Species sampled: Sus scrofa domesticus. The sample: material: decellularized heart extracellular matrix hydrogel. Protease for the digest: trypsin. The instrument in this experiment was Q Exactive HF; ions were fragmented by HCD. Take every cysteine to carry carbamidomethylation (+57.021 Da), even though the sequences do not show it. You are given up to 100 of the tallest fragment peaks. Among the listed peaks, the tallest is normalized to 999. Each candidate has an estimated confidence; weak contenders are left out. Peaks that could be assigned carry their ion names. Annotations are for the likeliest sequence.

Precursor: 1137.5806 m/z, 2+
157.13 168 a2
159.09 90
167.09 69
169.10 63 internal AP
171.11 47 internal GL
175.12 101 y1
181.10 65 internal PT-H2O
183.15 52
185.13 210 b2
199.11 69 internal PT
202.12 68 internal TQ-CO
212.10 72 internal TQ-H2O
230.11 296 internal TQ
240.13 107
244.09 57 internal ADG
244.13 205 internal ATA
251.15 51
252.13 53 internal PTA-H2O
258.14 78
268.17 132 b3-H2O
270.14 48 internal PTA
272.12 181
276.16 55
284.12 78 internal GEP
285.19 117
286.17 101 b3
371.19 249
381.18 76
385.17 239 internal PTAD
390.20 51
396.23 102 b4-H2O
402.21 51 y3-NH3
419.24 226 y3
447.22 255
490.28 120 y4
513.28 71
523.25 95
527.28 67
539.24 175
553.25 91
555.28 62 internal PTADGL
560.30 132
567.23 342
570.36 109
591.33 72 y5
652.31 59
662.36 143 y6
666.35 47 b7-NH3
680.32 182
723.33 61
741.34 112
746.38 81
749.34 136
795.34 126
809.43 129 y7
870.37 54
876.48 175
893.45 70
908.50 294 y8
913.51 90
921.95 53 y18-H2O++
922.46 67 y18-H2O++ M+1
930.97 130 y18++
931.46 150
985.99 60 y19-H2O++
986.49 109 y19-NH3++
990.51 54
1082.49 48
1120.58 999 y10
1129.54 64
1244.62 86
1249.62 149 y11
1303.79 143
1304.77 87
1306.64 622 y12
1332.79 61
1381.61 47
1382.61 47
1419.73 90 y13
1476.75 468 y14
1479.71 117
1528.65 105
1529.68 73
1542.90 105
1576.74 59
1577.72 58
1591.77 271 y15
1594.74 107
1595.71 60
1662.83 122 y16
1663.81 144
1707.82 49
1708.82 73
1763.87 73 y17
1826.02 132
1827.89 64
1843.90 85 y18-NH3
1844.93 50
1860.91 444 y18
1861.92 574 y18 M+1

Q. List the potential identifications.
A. ALTQPTADGLGEPDVFATAPFR - 0.99

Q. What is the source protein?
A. AP2-associated protein kinase 1 (A0A8D1M863), residues 1073 to 1094 (not unique: other genes encoding it, 39).

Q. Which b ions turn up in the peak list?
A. b2 and b3.